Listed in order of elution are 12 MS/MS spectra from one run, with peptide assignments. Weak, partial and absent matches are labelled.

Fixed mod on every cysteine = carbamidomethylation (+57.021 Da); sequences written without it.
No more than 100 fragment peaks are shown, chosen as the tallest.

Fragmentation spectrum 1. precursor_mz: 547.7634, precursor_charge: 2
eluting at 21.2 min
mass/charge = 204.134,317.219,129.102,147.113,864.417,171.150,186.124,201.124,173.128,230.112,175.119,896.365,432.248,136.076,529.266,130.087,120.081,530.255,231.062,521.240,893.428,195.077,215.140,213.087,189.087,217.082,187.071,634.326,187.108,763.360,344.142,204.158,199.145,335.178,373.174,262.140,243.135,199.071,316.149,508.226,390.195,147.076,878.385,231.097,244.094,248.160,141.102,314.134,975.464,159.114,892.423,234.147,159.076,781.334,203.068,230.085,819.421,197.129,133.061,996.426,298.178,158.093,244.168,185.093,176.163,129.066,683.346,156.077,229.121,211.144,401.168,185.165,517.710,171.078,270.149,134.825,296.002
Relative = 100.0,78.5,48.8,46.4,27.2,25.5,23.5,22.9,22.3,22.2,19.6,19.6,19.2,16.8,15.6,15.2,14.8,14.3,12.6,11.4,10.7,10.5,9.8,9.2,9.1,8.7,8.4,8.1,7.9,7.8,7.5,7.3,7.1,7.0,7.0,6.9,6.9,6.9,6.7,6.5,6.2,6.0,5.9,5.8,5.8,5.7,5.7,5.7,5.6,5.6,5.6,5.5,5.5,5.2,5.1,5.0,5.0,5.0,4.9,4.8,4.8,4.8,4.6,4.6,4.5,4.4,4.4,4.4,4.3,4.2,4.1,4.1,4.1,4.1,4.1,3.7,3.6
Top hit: TQTELMQDK isolated at M+1 (95%)
Chemical formula: C44H76N12O18S
Calculated mass: 1092.5121 Da
Observed mass: 1093.512 Da (M+1 peak)
Explained peaks: y1-H2O 129.10, y1-NH3 130.09, y1 147.11, b2-NH3 213.09, b2 230.11, y2 262.14, b3-NH3 314.13, y3-NH3 373.17, y3 390.20, y4 521.24, y5 634.33, y6 763.36, y7 864.42, y8-NH3 975.46

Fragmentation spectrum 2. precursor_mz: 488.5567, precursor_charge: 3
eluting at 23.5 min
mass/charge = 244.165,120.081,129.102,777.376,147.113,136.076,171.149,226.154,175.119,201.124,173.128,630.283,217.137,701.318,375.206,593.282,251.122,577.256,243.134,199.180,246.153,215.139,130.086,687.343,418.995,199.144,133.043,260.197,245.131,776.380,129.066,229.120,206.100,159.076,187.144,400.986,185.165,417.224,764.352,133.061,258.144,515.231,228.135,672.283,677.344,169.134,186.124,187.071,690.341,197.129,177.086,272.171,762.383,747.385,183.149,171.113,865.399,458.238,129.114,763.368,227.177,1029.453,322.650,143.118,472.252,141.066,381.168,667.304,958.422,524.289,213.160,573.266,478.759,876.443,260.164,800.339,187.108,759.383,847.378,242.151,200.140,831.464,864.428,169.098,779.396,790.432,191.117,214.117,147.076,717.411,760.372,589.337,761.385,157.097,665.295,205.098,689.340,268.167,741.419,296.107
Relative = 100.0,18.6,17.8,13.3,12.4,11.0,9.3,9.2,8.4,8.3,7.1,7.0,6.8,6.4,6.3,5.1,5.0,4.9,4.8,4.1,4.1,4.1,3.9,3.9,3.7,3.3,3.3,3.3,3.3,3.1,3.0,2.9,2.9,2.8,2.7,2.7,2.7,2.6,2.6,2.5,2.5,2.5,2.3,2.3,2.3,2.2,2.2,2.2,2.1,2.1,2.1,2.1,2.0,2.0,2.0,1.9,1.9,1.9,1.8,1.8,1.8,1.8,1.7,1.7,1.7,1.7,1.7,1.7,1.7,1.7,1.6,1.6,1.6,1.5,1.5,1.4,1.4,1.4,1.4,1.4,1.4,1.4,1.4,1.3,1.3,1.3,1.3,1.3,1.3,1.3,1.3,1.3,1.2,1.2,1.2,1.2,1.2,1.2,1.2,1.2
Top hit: MFGVAGHENTTGDK (65%)
Observed mass: 1462.648 Da
Explained peaks: imm(F) 120.08, y1-H2O 129.10, y1-NH3 130.09, y1 147.11, a2 251.12, y10++ 515.23, b11++ 573.27, y12++ 593.28, y7 764.35, y9 958.42, y10 1029.45

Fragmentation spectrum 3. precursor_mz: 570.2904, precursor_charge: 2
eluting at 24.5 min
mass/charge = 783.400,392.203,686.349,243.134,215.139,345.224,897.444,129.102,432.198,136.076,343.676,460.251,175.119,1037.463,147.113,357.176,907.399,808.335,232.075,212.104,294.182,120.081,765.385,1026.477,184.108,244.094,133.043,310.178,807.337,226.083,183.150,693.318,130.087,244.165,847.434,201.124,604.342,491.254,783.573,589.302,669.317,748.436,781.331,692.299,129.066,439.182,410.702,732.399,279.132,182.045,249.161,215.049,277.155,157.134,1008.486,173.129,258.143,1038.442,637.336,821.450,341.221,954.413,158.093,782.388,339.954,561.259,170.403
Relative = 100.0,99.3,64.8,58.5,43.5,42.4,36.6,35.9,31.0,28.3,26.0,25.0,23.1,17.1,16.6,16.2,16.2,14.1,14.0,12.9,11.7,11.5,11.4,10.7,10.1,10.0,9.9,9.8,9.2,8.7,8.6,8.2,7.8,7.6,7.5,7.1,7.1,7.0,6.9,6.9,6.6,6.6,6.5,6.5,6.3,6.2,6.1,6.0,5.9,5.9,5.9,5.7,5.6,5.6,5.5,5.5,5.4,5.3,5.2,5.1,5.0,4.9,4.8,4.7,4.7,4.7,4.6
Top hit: IENPPEN[+0.9840]GIR (99%)
Chemical formula: C48H78N14O18
Calculated mass: 1138.5619 Da
Error: +3.9 ppm
Observed mass: 1138.566 Da
Explained peaks: y1-NH3 158.09, y1 175.12, NP-CO internal 184.11, NP internal 212.10, a2 215.14, EN-H2O internal 226.08, b2 243.13, EN internal 244.09, y6++ 343.68, y3 345.22, b3 357.18, y7++ 392.20, PPEN[+0.9840] internal 439.18, y4 460.25, y6-NH3 669.32, y6 686.35, y7-H2O 765.39, y7 783.40, y8 897.44, y9 1026.48

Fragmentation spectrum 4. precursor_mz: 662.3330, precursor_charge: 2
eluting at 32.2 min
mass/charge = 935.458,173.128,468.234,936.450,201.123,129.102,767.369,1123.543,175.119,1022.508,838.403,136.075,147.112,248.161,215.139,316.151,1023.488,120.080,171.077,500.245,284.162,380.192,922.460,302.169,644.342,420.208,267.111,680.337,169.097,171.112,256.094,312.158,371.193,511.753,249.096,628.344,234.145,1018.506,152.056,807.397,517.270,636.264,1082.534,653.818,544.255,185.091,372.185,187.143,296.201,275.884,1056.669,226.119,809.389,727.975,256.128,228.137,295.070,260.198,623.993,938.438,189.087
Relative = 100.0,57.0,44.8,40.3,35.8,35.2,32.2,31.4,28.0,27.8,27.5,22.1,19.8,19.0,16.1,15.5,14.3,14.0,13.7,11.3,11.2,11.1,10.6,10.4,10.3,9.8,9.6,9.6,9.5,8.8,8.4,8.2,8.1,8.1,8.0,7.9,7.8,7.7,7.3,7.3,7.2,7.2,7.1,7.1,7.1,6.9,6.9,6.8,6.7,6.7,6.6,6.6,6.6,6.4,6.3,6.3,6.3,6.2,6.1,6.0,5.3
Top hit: SLTSPASYENVR (99%)
Chemical formula: C56H90N16O21
Calculated mass: 1322.6466 Da
Error: +3.6 ppm
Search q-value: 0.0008
Observed mass: 1322.651 Da
Explained peaks: imm(Y) 136.08, PA internal 169.10, TS-H2O internal 171.08, a2 173.13, y1 175.12, SP internal 185.09, LT-CO internal 187.14, TS internal 189.09, b2 201.12, LT internal 215.14, SPA internal 256.13, b3-H2O 284.16, b3 302.17, b4-H2O 371.19, y8++ 468.23, y4-NH3 500.25, y9++ 511.75, y4 517.27, parent-NH3++ 653.82, y5 680.34, y6 767.37, b8 807.40, y7 838.40, y8 935.46, y9 1022.51, y10 1123.54

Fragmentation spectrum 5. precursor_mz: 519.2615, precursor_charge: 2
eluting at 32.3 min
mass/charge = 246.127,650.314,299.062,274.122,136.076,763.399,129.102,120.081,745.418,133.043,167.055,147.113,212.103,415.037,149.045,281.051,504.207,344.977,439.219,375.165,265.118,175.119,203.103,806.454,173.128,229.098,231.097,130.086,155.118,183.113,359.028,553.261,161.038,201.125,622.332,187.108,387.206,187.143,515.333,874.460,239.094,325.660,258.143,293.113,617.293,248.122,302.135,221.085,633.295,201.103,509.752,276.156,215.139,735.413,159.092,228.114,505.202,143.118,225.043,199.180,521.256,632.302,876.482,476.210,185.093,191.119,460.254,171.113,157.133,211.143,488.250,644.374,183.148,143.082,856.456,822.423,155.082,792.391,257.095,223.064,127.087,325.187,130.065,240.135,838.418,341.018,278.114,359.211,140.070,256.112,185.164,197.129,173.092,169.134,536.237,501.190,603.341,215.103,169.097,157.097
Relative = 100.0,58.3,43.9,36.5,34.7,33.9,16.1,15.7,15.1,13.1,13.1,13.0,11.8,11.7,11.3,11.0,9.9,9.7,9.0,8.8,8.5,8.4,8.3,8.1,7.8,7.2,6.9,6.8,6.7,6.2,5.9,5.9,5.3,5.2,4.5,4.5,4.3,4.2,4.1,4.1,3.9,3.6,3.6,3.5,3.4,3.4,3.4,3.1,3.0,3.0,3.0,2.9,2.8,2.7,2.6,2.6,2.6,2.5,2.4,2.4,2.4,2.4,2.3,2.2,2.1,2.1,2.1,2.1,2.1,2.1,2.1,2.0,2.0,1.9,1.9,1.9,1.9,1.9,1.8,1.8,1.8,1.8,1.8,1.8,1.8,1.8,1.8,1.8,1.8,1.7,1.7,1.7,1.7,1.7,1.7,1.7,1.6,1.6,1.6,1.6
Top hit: CIIPNYEK isolated at M+1 (99%)
Chemical formula: C46H73N11O14S
Calculated mass: 1035.5059 Da
Observed mass: 1036.508 Da (M+1 peak)
Explained peaks: y1-H2O 129.10, y1-NH3 130.09, a1 133.04, imm(Y) 136.08, y1 147.11, IP-CO internal 183.15, IP internal 211.14, PN internal 212.10, a2 246.13, b2-H2O 256.11, y2-H2O 258.14, YE-CO internal 265.12, b2 274.12, y2 276.16, NY internal 278.11, YE internal 293.11, IPN internal 325.19, y5++ 325.66, a3 359.21, PNY internal 375.17, b3 387.21, y3 439.22, IPNY internal 488.25, PNYE internal 504.21, parent-H2O++ 509.75, y4-NH3 536.24, y4 553.26, y5-H2O 632.30, y5 650.31, y6 763.40, y7 876.48

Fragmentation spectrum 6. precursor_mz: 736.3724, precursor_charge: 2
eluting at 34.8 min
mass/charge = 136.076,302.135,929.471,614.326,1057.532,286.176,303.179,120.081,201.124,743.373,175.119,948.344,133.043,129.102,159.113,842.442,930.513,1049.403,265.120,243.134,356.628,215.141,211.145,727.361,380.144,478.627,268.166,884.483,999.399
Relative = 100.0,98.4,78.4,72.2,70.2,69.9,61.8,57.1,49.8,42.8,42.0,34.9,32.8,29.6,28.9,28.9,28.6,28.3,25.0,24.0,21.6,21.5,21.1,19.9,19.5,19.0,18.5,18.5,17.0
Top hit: SVDIQSVEPVDQR (99%)
Chemical formula: C61H102N18O24
Calculated mass: 1470.7314 Da
Error: -0.8 ppm
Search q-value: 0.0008
Observed mass: 1470.730 Da
Explained peaks: a2 159.11, y1 175.12, b3 302.14, y2 303.18, y5 614.33, parent-H2O++ 727.36, y6 743.37, y7 842.44, y8 929.47, y9 1057.53

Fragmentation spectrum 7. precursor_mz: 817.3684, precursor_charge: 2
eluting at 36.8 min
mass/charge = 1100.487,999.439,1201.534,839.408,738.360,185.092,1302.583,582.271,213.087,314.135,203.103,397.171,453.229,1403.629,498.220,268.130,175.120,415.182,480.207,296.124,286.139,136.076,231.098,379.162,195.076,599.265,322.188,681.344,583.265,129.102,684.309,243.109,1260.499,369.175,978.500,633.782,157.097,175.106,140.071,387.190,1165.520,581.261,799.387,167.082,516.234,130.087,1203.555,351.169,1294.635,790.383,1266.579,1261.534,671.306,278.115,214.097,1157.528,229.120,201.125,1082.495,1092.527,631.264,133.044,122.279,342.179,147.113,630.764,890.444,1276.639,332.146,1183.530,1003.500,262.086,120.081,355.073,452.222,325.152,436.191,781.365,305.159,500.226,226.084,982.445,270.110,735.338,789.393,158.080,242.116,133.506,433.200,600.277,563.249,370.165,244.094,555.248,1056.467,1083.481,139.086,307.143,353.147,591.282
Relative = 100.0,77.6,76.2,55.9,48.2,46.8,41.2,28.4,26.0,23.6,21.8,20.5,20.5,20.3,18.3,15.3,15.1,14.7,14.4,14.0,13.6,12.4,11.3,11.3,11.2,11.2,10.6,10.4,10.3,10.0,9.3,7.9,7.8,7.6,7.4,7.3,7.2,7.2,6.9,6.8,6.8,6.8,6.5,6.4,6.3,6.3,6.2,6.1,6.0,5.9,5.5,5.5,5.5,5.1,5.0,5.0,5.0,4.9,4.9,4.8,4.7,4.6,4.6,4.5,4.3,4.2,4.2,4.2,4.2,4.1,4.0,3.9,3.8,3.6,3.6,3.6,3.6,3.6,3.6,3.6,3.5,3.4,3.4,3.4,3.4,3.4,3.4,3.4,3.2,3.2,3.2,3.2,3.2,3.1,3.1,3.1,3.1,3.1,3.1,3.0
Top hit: no confident match
Observed mass: 1632.722 Da

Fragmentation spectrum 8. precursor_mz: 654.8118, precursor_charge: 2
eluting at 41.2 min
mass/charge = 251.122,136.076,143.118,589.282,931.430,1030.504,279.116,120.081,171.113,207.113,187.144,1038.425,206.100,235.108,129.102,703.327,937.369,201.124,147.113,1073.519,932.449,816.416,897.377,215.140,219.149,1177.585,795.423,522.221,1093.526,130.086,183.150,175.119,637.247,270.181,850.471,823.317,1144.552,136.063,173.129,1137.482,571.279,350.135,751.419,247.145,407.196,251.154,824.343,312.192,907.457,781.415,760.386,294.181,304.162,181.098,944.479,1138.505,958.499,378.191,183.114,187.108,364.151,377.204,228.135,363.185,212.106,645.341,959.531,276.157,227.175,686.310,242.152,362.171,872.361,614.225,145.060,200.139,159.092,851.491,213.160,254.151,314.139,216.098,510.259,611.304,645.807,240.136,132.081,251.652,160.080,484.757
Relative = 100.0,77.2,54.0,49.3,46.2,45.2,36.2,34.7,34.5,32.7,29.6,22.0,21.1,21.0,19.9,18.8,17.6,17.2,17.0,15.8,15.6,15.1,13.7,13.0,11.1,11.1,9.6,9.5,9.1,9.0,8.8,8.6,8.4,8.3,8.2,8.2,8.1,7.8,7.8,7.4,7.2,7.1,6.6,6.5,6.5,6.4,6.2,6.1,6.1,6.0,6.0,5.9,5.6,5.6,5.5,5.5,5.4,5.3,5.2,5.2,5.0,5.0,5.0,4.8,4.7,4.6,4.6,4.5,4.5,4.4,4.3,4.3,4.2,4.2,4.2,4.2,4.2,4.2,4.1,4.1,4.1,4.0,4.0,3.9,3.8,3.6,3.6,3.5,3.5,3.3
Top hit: none found
Observed mass: 1307.609 Da

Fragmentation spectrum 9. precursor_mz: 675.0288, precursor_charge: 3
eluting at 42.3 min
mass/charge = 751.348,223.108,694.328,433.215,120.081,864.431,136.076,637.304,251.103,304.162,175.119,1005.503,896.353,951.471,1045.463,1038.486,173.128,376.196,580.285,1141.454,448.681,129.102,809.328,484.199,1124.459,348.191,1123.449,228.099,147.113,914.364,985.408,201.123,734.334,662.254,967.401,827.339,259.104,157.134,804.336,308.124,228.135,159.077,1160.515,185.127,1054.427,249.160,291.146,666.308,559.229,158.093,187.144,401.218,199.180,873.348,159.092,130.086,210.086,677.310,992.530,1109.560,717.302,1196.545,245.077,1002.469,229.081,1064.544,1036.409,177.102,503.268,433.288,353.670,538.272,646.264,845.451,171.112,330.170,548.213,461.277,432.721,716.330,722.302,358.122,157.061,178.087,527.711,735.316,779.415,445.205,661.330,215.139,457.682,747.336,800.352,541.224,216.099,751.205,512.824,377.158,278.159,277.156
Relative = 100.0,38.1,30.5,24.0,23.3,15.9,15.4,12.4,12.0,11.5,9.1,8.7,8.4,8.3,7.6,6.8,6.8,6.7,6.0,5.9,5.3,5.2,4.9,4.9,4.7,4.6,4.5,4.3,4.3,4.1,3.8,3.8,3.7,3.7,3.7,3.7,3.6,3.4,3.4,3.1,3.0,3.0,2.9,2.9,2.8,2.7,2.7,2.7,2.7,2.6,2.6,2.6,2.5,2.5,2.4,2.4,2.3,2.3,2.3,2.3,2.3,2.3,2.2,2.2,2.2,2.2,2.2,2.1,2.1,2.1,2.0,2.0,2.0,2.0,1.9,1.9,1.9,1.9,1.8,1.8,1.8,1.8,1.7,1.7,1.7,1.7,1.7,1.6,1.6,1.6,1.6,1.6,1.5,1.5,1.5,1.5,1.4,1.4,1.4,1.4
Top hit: ALYLIATNGTPELQHPER (80%)
Observed mass: 2022.065 Da
Explained peaks: imm(Y) 136.08, a2 157.13, y1-NH3 158.09, y1 175.12, b2 185.13, y2 304.16, b3 348.19, y3 401.22, b4 461.28, y8++ 503.27, y4 538.27, y6 779.42, y8 1005.50

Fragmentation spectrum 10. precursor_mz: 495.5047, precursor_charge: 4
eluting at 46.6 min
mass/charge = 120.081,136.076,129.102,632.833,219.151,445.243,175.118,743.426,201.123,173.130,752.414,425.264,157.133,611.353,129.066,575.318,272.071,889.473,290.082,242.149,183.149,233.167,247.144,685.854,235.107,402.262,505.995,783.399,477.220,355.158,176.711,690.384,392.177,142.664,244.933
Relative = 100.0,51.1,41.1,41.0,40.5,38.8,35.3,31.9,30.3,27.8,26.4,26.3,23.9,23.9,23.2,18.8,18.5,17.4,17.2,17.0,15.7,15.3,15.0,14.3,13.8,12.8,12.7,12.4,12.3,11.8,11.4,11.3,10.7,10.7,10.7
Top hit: ECLQALDFLHGNGVIHR (90%)
Chemical formula: C86H135N27O25S
Calculated mass: 1977.9843 Da
Error: +2.7 ppm
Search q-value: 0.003
Observed mass: 1977.990 Da
Explained peaks: imm(F) 120.08, y1 175.12, LQ internal 242.15, b2-H2O 272.07, b2 290.08, y3 425.26, y8++ 445.24, y10++ 575.32, y11++ 632.83, y7 752.41, y8 889.47

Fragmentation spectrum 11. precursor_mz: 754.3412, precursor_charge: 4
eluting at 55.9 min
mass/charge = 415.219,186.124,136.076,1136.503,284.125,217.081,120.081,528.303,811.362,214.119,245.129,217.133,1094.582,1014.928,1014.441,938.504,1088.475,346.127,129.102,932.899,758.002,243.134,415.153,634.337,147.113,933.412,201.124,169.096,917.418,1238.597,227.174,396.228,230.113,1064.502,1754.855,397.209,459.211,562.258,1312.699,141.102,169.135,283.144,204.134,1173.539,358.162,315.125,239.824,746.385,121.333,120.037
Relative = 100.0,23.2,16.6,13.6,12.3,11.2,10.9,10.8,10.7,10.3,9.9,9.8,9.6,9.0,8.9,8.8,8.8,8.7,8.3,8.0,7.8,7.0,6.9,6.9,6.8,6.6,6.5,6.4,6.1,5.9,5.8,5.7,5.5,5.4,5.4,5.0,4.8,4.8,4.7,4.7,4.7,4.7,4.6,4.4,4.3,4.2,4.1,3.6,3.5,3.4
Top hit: NVTN[+0.9840]ELAPFYNEAEGYHFAFHDNTGR (50%); alternatively NVTNELAPFYNEAEGYHFAFHDNTGR isolated at M+1 (35%)
Observed mass: 3013.336 Da
Explained peaks, assuming the first: imm(F) 120.08, imm(Y) 136.08, a2 186.12, b2 214.12, TN[+0.9840]E internal 346.13, N[+0.9840]EL internal 358.16, y8++ 459.21, y5 562.26, y19+++ 758.00, y14++ 811.36, y8 917.42, y16++ 932.90, y17++ 1014.44, y9 1064.50, y19++ 1136.50

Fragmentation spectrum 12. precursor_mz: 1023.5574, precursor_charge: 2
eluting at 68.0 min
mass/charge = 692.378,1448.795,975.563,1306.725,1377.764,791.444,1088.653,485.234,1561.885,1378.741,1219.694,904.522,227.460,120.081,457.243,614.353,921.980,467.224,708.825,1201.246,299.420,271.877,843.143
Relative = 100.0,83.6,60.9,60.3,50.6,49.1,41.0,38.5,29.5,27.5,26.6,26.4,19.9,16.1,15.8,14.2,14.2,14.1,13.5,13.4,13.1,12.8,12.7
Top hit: no confident match
Observed mass: 2045.100 Da

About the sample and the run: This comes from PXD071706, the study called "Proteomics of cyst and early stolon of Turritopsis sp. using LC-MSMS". Sample details: organism: Turritopsis sp; material: cyst; treatment: mechanical injury. Protein cleavage by trypsin. Run on LTQ Orbitrap, fragmented with HCD.